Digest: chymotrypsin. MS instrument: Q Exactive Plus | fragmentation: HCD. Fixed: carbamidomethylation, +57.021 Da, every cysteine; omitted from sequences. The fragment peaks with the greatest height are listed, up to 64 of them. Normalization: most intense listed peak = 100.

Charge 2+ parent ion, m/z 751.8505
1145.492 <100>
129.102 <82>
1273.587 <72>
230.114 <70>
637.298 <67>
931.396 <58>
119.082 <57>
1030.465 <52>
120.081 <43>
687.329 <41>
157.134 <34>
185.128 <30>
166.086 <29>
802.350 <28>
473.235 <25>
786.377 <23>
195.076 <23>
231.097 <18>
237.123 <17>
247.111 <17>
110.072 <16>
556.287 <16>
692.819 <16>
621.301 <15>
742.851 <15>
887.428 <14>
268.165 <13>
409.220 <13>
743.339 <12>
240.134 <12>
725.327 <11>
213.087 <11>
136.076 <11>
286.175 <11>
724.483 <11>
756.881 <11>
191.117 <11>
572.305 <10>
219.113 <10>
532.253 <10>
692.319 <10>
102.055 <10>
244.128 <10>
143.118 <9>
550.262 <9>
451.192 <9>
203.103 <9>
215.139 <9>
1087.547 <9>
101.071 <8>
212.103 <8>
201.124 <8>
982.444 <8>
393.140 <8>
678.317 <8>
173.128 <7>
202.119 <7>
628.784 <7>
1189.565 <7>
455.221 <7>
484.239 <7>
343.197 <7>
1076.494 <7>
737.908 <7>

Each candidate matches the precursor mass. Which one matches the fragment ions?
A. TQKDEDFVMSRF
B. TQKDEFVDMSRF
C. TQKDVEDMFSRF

C - TQKDVEDMFSRF.

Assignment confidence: 99%
Fragment assignments:
m/z 1145.492: y9
m/z 1273.587: y10
m/z 230.114: b2
m/z 637.298: y10 2+
m/z 931.396: y7
m/z 1030.465: y8
m/z 120.081: imm. F
m/z 687.329: y5
m/z 166.086: y1
m/z 802.350: y6
m/z 473.235: b4
m/z 556.287: y4
m/z 692.819: y11-NH3 2+
m/z 742.851: parent-H2O 2+
m/z 409.220: y3
m/z 743.339: parent-NH3 2+
m/z 213.087: b2-NH3
m/z 572.305: b5
m/z 692.319: y11-H2O 2+
m/z 102.055: imm. E
m/z 244.128: KD internal
m/z 101.071: imm. Q
m/z 212.103: b2-H2O
m/z 202.119: a2
m/z 628.784: y10-NH3 2+
m/z 455.221: b4-H2O
m/z 343.197: KDV internal